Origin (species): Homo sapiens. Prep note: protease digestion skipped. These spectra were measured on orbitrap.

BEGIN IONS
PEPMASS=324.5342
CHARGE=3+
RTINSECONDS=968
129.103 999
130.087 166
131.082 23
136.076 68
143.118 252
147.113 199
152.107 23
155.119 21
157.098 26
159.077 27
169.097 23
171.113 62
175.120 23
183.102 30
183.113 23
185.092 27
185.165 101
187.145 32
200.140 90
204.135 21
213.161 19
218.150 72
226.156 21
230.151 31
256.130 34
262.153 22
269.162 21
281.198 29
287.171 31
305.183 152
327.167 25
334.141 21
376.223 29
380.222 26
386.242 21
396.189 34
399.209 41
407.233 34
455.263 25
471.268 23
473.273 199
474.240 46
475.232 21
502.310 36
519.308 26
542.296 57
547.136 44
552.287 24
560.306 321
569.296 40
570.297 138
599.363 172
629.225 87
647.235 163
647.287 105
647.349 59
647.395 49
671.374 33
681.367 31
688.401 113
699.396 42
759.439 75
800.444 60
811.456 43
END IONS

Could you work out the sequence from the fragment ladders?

The precursor at m/z 324.5342 with charge 3+ has a neutral mass of 970.581 Da.

Here is the y series, read from the C-terminus and starting from water plus a proton (19.018):
y1 147.113: +128.095 = K
y2 218.150: +71.037 = A
y3 305.183: +87.033 = S
y4 376.223: +71.040 = A
y5 473.273: +97.050 = P
y6 560.306: +87.033 = S
y7 688.401: +128.095 = K
y8 759.439: +71.038 = A
What remains between the final y ion and the whole peptide (MH+)? 212.15 = a gap, perhaps L/I + V

So far the sequence reads <gap 212.15>AKSPASAK, with masses in place of the unread parts.

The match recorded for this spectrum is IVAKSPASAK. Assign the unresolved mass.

212.15 = IV (calculated 212.152)
Total: 970.581 Da calculated, 970.581 Da from the precursor.

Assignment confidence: very strong, 99%
What each peak is: y1-H2O at 129.103; y1-NH3 at 130.087; y1 at 147.113; a2 at 185.165; y2-H2O at 200.140; b2 at 213.161; y2 at 218.150; int SPA at 256.130; y3-H2O at 287.171; y3 at 305.183; int PASA at 327.167; y4 at 376.223; y8++ at 380.222; int VAKS at 386.242; y5-H2O at 455.263; y5 at 473.273; y6-H2O at 542.296; y6 at 560.306; y7-NH3 at 671.374; y7 at 688.401; y8 at 759.439